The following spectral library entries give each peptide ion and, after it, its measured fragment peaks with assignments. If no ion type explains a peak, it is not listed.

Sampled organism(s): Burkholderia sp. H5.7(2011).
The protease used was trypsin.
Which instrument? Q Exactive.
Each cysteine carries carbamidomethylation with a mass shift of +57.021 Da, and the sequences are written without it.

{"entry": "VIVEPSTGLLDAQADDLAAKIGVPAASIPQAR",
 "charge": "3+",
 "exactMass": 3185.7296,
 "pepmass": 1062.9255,
 "ions": [[229.119,16,"internal-VE"],[312.229,32,"b3"],[342.203,8,"internal-IVE"],[398.279,4,"internal-KIGV"],[413.275,8,"a4"],[441.270,18,"b4"],[455.763,5,"y9++"],[471.268,18,"y4"],[569.332,4,"internal-PSTGLL"],[671.386,6,"y6"],[910.513,100,"y9"],[932.520,5,"y19++"],[996.553,7,"y20++"],[1032.071,16,"y21++"],[1066.605,44,"y11"],[1089.582,22,"b22++"],[1146.132,18,"y23++"],[1179.688,26,"y12"],[1202.668,6,"y24++"],[1231.184,20,"y25++"],[1281.704,8,"y26++"],[1307.782,10,"y13"],[1325.210,9,"y27++"],[1364.745,7,"y28-H2O++"],[1373.754,92,"y28++"],[1378.816,8,"y14"],[1429.265,7,"y29-H2O++"],[1429.748,8,"y29-NH3++"],[1449.852,6,"y15"],[1487.808,11,"y30++"],[1562.946,5,"y16"],[1677.972,7,"y17"]]}
Match probability: 99%

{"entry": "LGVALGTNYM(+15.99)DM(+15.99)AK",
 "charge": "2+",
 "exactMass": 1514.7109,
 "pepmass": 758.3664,
 "ions": [[129.103,21,"y1-H2O"],[136.076,5,"Y immonium"],[143.119,5,"a2"],[147.113,13,"y1"],[171.113,32,"b2"],[228.135,52,"internal-GVA"],[242.151,14,"internal-ALG"],[270.182,83,"b3"],[284.197,4,"internal-VAL"],[313.225,41,"a4"],[341.218,70,"b4"],[365.186,18,"y3"],[426.307,26,"a5"],[454.305,9,"b5"],[480.215,14,"y4"],[522.714,4,"y9-H2O++"],[563.255,9,"y5-CH4SO"],[579.259,5,"y10-H2O++"],[627.253,13,"y5"],[726.317,13,"y6-CH4SO"],[790.306,19,"y6"],[904.356,18,"y7"],[941.410,19,"y8-CH4SO"],[998.428,95,"y9-CH4SO"],[1005.398,18,"y8"],[1044.413,9,"y9-H2O"],[1045.414,9,"y9-NH3"],[1062.425,100,"y9"],[1111.513,35,"y10-CH4SO"],[1175.513,35,"y10"],[1182.550,23,"y11-CH4SO"],[1246.555,21,"y11"]]}
Match probability: 99%

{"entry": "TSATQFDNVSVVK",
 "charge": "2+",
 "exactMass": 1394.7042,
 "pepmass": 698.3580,
 "ions": [[101.071,4,"Q immonium"],[120.081,4,"F immonium"],[129.102,49,"y1-H2O"],[130.086,14,"y1-NH3"],[145.097,6,"internal-AT-CO"],[147.113,25,"y1"],[155.082,5,"internal-AT-H2O"],[159.076,4,"internal-SA"],[161.092,31,"a2"],[171.076,51,"b2-H2O"],[173.092,11,"internal-AT"],[189.087,37,"b2"],[212.103,11,"internal-TQ-H2O"],[230.112,25,"internal-TQ"],[242.113,64,"b3-H2O"],[246.181,27,"y2"],[260.124,17,"b3"],[343.159,24,"b4-H2O"],[345.250,6,"y3"],[361.172,12,"b4"],[432.281,31,"y4"],[471.219,5,"b5-H2O"],[509.270,12,"y9-H2O++"],[531.350,6,"y5"],[595.314,5,"y11-H2O++"],[645.392,19,"y6"],[689.347,12,"prec-H2O++"],[760.421,33,"y7"],[907.488,100,"y8"],[1017.534,6,"y9-H2O"],[1018.522,19,"y9-NH3"],[1035.542,33,"y9"],[1136.592,41,"y10"],[1207.622,16,"y11"]]}
Match probability: 99%

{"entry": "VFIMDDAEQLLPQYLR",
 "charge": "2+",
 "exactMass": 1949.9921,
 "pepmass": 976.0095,
 "ions": [[175.119,7,"y1"],[217.137,2,"internal-IM-CO"],[219.150,16,"a2"],[226.119,2,"internal-PQ"],[233.166,2,"internal-FI-CO"],[242.151,2,"internal-QL"],[245.133,2,"internal-IM"],[247.144,33,"b2"],[261.160,2,"internal-FI"],[288.203,4,"y2"],[355.235,2,"internal-QLL"],[360.159,3,"internal-IMD"],[360.228,13,"b3"],[362.102,3,"internal-MDD"],[433.141,2,"internal-MDDA"],[451.268,4,"y3"],[475.188,3,"internal-IMDD"],[507.227,1,"internal-FIMD"],[579.324,2,"y4"],[659.353,5,"y5-NH3"],[676.379,100,"y5"],[703.308,2,"b6-H2O"],[789.464,29,"y6"],[792.366,2,"b7"],[902.551,14,"y7"],[921.402,2,"b8"],[1030.608,17,"y8"],[1049.459,4,"b9"],[1159.649,14,"y9"],[1162.547,4,"b10"],[1230.686,10,"y10"],[1345.715,10,"y11"],[1460.743,17,"y12"],[1574.746,1,"y13-NH3"],[1591.781,16,"y13"],[1704.855,4,"y14"]]}
Match probability: 99%